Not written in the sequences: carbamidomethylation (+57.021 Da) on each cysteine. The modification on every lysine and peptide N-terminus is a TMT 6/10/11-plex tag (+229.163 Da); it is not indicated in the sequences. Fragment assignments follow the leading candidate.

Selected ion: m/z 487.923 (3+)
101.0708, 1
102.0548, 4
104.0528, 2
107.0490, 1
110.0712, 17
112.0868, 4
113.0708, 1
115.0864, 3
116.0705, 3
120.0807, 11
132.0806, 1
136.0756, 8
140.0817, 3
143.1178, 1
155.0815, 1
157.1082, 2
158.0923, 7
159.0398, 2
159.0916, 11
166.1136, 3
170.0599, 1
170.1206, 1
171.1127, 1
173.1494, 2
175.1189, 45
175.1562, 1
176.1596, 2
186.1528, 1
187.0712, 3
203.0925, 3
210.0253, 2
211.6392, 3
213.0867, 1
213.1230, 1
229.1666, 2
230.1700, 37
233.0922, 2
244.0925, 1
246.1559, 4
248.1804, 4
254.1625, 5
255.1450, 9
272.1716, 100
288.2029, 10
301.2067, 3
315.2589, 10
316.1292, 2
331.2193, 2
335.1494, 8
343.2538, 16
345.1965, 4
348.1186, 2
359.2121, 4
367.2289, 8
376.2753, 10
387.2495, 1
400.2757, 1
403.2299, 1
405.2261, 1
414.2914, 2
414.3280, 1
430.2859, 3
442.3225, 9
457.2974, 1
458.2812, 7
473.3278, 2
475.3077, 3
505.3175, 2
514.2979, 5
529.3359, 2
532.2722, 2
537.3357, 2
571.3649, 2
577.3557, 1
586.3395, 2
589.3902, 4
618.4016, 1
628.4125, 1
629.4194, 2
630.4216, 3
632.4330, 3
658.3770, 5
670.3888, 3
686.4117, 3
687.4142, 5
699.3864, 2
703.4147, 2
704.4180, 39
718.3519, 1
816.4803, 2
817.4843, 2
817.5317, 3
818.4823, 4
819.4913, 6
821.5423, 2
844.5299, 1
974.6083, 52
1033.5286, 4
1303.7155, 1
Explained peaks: Imm-Q = 101.0708 | Imm-E = 102.0548 | Imm-R-NH3 = 112.0868 | y1-H2O+ = 157.1082 | y1-NH3+ = 158.0923 | Imm-W = 159.0916 | y1+ = 175.1189 | cleaved tag = 230.1700 | y2+ = 288.2029 | a1+ = 331.2193 | b1+ = 359.2121 | y3+ = 403.2299 | a2+ = 430.2859 | b2+ = 458.2812 | y4+ = 532.2722 | b3+ = 586.3395 | y5+ = 718.3519
Call: EVQTGWEDLR
Est. probability: 99%
Chemical formula: C61[13C]4H101N16[15N]O21
Share of listed intensity explained: 24%
Cleavages seen: 8 of 9
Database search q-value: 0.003
Species: Homo sapiens
Precursor neutral mass: 1460.747 Da

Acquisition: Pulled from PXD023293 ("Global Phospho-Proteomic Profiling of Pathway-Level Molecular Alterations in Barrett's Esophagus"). The material is from Homo sapiens. Cleaved with trypsin. Note that the instrument was Q Exactive HF-X. Where isotope peaks gave a fragment's charge, it was converted to its singly charged m/z.